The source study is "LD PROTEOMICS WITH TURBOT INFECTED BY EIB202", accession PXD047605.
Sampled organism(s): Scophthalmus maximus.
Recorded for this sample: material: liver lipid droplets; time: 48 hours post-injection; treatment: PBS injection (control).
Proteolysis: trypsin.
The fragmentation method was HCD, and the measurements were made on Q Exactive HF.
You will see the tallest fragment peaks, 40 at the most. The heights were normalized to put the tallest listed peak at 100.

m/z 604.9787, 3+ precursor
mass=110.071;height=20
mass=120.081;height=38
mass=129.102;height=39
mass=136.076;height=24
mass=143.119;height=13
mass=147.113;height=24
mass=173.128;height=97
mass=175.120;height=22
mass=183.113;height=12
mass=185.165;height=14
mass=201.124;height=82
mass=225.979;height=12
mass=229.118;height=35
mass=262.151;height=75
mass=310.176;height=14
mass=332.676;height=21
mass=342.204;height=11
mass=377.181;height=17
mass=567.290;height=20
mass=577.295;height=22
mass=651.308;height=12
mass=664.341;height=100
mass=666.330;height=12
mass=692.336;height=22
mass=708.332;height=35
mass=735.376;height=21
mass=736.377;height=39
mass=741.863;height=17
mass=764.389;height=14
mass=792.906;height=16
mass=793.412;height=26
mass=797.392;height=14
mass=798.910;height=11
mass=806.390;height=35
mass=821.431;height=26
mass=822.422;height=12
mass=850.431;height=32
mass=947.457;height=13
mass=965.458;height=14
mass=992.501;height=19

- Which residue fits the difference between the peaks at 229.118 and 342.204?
  gap=113.086; residue=leucine or isoleucine (L/I); residue mass=113.084

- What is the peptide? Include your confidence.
  LDIVEGHEVLMSLN[Deamidated]SR
How sure: 0.99

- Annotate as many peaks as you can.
  * 175.120 = y1
* 262.151 = y2
* 377.181 = y3
* 577.295 = y5
* 708.332 = y6
* 821.431 = y7
* 736.377 = y13^2+
* 792.906 = y14^2+
* 850.431 = y15^2+
* 229.118 = b2
* 342.204 = b3
* 764.389 = b7
* 992.501 = b9
* 201.124 = a2
* 110.071 = imm H
* 793.412 = y14^2+ M+1